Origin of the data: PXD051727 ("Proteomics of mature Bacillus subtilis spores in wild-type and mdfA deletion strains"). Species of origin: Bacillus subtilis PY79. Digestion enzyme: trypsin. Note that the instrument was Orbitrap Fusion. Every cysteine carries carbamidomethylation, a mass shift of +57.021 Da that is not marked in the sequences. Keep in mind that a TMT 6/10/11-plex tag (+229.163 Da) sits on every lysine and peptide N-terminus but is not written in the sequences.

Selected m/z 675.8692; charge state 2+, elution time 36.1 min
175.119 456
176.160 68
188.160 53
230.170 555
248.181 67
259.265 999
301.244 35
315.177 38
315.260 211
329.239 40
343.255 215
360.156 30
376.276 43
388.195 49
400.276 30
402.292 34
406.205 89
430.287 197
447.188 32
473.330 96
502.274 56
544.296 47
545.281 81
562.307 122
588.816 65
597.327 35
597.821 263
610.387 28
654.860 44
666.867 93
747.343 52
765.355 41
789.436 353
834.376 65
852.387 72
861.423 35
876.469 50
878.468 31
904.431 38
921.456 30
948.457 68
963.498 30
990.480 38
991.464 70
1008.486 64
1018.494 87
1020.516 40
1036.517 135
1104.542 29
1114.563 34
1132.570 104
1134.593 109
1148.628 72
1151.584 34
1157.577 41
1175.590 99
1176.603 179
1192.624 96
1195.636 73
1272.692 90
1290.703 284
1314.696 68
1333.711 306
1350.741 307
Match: ISPFDSSGRR - firm, 99%
Mods: only the fixed ones
Elemental formula: C55[13C]4H96N17[15N]O18
Intensity explained: 43%
Source protein: Peptide chain release factor 2 (prfB, P28367)
Precursor neutral mass: 1349.724 Da
Residues whose order the peaks leave open: P3-D5
Labelled peaks: 175.119 y_1, 230.170 cleaved tag, 315.260 a_1, 343.255 b_1, 360.156 internal PFD, 388.195 internal SSGR, 402.292 a_2, 430.287 b_2, 447.188 internal SPFD, 544.296 y_5-H2O, 545.281 y_5-NH3, 562.307 y_5, 588.816 b_9 2+, 666.867 prec-H2O 2+, 789.436 b_5, 876.469 b_6, 904.431 y_8-NH3, 921.456 y_8, 963.498 b_7, 990.480 y_9-H2O, 991.464 y_9-NH3, 1008.486 y_9, 1020.516 b_8, 1350.741 prec